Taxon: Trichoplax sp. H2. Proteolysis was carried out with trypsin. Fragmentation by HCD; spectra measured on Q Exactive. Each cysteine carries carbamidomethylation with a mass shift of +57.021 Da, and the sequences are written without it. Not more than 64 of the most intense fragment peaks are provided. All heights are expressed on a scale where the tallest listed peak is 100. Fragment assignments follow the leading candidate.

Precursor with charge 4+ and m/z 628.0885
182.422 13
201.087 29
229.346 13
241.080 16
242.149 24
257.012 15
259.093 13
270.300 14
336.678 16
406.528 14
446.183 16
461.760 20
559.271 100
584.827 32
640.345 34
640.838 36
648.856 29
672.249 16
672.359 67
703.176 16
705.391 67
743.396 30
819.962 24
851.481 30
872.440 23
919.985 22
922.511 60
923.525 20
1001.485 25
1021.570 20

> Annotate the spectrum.
851.481 (y8+), 922.511 (y9+ +A), 461.760 (y9++), 1021.570 (y10+ +V), 584.827 (y11++ +F), 648.856 (y12++ +Q), 705.391 (y13++ +I), 446.183 (b4+), 559.271 (b5+ +L), 672.359 (b6+ +I), 336.678 (b6++), 743.396 (b7+ +A), 872.440 (b8+ +E), 1001.485 (b9+ +E), 640.345 (y12-NH3++), 201.087 (internal AE), 241.080 (internal EE-H2O), 242.149 (internal IQ), 259.093 (internal EE)

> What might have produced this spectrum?
#1 KSDDLIAEEVIQFVAGEVGPHKK	99%

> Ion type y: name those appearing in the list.
y8, y9, y10, y11, y12 and y13.

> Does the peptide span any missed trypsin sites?
2 in total, after K1 and K22.

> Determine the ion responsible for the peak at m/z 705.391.
The signal at m/z 705.391 corresponds to y13++, namely the last 13 residues (IQFVAGEVGPHKK), charge 2+.